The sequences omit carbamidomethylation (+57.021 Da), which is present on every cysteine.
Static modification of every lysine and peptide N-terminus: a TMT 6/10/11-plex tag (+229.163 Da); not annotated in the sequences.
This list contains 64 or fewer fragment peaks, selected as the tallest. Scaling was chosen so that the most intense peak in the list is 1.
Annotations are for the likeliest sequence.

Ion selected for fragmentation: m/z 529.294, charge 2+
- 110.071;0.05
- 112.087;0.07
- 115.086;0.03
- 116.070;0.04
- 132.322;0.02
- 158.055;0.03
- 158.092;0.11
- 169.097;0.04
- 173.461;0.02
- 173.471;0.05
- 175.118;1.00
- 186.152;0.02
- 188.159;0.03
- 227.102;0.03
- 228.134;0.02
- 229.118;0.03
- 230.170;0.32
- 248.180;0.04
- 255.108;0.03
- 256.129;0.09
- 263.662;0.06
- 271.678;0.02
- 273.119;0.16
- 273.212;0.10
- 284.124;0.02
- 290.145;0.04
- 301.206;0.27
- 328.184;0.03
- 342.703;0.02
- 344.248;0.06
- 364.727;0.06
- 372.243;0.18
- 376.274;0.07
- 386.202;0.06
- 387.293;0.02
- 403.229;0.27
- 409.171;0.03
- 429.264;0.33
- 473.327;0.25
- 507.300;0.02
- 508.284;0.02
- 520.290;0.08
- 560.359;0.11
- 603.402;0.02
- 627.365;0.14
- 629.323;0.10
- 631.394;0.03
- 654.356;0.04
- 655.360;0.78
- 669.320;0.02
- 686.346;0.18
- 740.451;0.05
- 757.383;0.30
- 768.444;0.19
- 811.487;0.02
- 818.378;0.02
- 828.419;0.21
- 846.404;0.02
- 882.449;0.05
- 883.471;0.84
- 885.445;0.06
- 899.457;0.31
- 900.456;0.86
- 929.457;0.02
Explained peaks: {"175.118": "y1 +R", "290.145": "y2 +D", "403.229": "y3 +L", "629.323": "y5 +PE", "686.346": "y6 +G", "757.383": "y7 +A", "301.206": "b1 +A", "372.243": "b2 +A", "429.264": "b3 +G", "655.360": "b5 +PE", "768.444": "b6 +L", "883.471": "b7 +D", "158.092": "y1-NH3", "273.119": "y2-NH3", "386.202": "y3-NH3", "669.320": "y6-NH3", "273.212": "a1", "344.248": "a2", "627.365": "a5", "740.451": "a6", "520.290": "precursor-H2O++", "227.102": "int(PE)", "229.118": "int(LD)", "284.124": "int(GPE)", "112.087": "immonium R-NH3", "230.170": "whole tag"}
Potential peptides:
1) AAGPELDR (prob. 99%)
Mods: only the fixed ones
Monoisotopic mass: 1056.5767 Da
Backbone bonds with an ion: 6 of 7

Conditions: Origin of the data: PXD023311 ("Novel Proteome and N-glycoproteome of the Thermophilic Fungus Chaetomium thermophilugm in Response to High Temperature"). Sampled organism(s): Thermochaetoides thermophila. Sample details: strain: CGMCC 3.17990; material: mycelium; medium: CCM medium; time: 3 days growth; temperature: 30, 50 and 55 °C mixed in one TMT set; fraction: 3. Digestion of the proteins employed trypsin. Spectra were recorded on Q Exactive Plus using HCD fragmentation.